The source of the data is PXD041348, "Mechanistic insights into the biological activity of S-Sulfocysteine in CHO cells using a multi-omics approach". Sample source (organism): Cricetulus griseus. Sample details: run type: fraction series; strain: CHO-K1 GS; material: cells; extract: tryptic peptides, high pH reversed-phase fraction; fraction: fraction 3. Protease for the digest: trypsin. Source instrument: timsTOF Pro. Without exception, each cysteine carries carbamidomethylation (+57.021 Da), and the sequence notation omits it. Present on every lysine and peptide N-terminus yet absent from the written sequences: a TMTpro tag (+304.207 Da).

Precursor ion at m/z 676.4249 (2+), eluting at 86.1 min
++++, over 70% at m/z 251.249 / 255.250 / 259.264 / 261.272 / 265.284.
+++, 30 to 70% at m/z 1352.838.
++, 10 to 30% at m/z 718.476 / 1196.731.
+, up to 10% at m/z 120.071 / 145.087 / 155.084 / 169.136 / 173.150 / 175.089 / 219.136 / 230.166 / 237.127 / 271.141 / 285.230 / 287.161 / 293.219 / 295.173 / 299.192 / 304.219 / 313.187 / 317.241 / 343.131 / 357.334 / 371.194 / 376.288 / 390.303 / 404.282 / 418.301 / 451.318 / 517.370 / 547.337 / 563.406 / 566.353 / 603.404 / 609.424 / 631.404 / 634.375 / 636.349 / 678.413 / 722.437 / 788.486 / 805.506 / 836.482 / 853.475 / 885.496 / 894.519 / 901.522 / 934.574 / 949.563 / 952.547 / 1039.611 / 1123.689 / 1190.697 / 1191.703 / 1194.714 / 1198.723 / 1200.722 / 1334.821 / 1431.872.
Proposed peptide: IESPGLK
Confidence: likely
Observed mass: 1350.835 Da
Fragment ions: 390.30 = a1, 418.30 = b1, 451.32 = y1, 547.34 = b2, 634.38 = b3, 718.48 = y4, 788.49 = y5-NH3, 805.51 = y5, 901.52 = b6
Apparently also in the isolation window: VLNGVDK [z=2] - 631.40 = b3, 722.44 = y4, 836.48 = y5, 949.56 = y6